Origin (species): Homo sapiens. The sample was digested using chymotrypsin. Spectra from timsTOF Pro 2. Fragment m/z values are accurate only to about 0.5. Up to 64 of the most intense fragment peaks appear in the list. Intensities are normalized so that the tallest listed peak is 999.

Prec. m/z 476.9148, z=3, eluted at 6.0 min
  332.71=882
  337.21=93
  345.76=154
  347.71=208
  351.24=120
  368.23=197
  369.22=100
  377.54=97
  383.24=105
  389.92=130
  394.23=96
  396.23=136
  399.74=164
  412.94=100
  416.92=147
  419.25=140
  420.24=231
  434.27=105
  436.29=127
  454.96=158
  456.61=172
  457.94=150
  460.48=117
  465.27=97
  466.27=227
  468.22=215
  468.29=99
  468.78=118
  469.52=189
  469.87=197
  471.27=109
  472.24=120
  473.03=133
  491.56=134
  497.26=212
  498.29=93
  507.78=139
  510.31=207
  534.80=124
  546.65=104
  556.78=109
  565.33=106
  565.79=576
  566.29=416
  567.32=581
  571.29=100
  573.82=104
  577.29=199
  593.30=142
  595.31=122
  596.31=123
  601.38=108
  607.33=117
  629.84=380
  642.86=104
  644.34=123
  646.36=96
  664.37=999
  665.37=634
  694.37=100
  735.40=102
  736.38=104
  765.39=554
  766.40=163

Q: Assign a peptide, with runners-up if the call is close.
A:
#1 GIKHEEAPGHRPT - 0.99

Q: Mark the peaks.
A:
510.31: y4+
567.32: y5+
664.37: y6+
332.71: y6++
735.40: y7+
368.23: y7++
497.26: y9++
565.79: y10++
629.84: y11++
436.29: b4+
565.33: b5+
694.37: b6+
347.71: b6++
765.39: b7+
383.24: b7++
460.48: b9++
419.25: b4-NH3+
766.40: b7+ M+1